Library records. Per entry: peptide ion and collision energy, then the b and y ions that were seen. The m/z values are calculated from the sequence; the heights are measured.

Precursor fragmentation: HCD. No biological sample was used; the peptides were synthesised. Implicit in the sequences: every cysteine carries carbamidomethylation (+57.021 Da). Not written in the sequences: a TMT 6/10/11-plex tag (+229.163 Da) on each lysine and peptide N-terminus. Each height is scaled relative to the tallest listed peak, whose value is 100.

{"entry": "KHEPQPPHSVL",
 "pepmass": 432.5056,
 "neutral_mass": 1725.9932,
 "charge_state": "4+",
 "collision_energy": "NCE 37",
 "peaks": {"132.102": [12, "y1"],"231.170": [3, "y2"],"242.167": [6, "b2+++"],"285.181": [10, "b3+++"],"294.218": [15, "b1++"],"317.532": [45, "b4+++"],"318.202": [8, "y3"],"360.219": [37, "b5+++"],"362.747": [70, "b2++"],"392.569": [9, "b6+++"],"427.268": [100, "b3++"],"455.261": [7, "y4"],"470.607": [3, "b8+++"],"475.795": [20, "b4++"],"499.617": [3, "b9+++"],"539.824": [81, "b5++"],"552.314": [5, "y5"],"587.428": [8, "b1"],"588.351": [2, "b6++"],"649.367": [17, "y6"]}}

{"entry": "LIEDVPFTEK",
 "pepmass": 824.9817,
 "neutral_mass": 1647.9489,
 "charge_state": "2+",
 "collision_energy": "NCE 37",
 "peaks": {"343.254": [33, "b1"],"376.276": [21, "y1"],"456.338": [17, "b2"],"505.318": [9, "y2"],"585.381": [12, "b3"],"606.366": [13, "y3"],"700.408": [100, "b4"],"753.434": [5, "y4"],"799.476": [31, "b5"],"850.487": [73, "y5"],"896.529": [2, "b6"],"949.556": [22, "y6"],"1043.597": [3, "b7"],"1064.583": [7, "y7"],"1144.645": [1, "b8"],"1193.625": [8, "y8"],"1273.688": [2, "b9"],"1306.709": [8, "y9"]}}

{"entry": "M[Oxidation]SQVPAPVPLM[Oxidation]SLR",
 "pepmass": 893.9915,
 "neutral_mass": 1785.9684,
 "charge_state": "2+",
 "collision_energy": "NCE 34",
 "peaks": {"175.119": [54, "y1"],"288.203": [29, "y2"],"375.235": [17, "y3"],"377.206": [39, "b1"],"416.241": [5, "y7++"],"464.238": [20, "b2"],"464.768": [2, "y8++"],"522.270": [2, "y4"],"592.296": [95, "b3"],"691.365": [100, "b4"],"732.407": [22, "y6"],"831.476": [7, "y7"],"859.455": [27, "b6"],"928.528": [15, "y8"],"999.566": [5, "y9"],"1055.576": [17, "b8"],"1096.618": [90, "y10"],"1195.687": [10, "y11"],"1323.745": [7, "y12"],"1410.777": [5, "y13"]}}

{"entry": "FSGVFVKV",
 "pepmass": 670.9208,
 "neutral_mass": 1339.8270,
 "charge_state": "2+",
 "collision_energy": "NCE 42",
 "peaks": {"377.239": [62, "b1"],"464.271": [34, "b2"],"475.344": [85, "y2"],"521.292": [77, "b3"],"574.413": [38, "y3"],"612.381": [16, "b7++"],"620.361": [100, "b4"],"721.481": [45, "y4"],"767.429": [91, "b5"],"820.549": [7, "y5"],"866.497": [39, "b6"],"877.571": [14, "y6"],"964.603": [22, "y7"]}}

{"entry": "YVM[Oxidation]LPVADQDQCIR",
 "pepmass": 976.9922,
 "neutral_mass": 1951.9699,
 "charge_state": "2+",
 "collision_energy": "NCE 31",
 "peaks": {"175.119": [19, "y1"],"288.203": [3, "y2"],"393.234": [46, "b1"],"492.302": [45, "b2"],"576.292": [68, "y4"],"639.337": [32, "b3"],"752.421": [43, "b4"],"819.378": [70, "y6"],"934.405": [6, "y7"],"1005.442": [13, "y8"],"1019.580": [5, "b7"],"1104.510": [4, "y9"],"1134.607": [27, "b8"],"1201.563": [100, "y10"],"1314.647": [26, "y11"],"1377.692": [18, "b10"],"1461.682": [6, "y12"],"1560.751": [12, "y13"]}}

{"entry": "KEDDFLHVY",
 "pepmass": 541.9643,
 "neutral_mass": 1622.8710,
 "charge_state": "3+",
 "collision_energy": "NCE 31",
 "peaks": {"182.081": [2, "y1"],"281.150": [4, "y2"],"416.252": [3, "b3++"],"418.208": [2, "y3"],"473.766": [13, "b4++"],"547.300": [25, "b5++"],"603.842": [100, "b6++"],"672.372": [17, "b7++"],"1093.593": [1, "b5"],"1206.677": [4, "b6"]}}

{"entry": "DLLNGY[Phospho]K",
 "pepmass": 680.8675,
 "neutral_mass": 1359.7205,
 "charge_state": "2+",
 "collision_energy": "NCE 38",
 "peaks": {"345.197": [100, "b1"],"376.276": [50, "y1"],"458.281": [67, "b2"],"571.365": [55, "b3"],"619.305": [12, "y2"],"676.327": [90, "y3"],"685.408": [21, "b4"],"742.430": [8, "b5"],"790.370": [22, "y4"],"903.454": [12, "y5"],"985.459": [7, "b6"],"1016.538": [12, "y6"]}}

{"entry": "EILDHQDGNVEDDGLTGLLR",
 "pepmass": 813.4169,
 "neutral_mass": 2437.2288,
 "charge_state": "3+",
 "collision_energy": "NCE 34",
 "peaks": {"175.119": [24, "y1"],"288.203": [8, "y2"],"359.213": [12, "b1"],"419.237": [39, "b5++"],"458.309": [7, "y4"],"472.297": [14, "b2"],"483.266": [59, "b6++"],"540.780": [72, "b7++"],"559.356": [18, "y5"],"569.291": [38, "b8++"],"585.381": [13, "b3"],"626.312": [84, "b9++"],"672.440": [4, "y6"],"675.846": [41, "b10++"],"700.408": [100, "b4"],"729.462": [59, "y7"],"740.367": [12, "b11++"],"797.881": [8, "b12++"],"837.467": [44, "b5"],"844.489": [30, "y8"],"855.394": [11, "b13++"],"869.921": [8, "y16++"],"883.905": [10, "b14++"],"959.516": [41, "y9"],"1019.482": [6, "b17++"],"1088.558": [64, "y10"],"1187.627": [29, "y11"],"1358.691": [23, "y13"],"1473.718": [27, "y14"]}}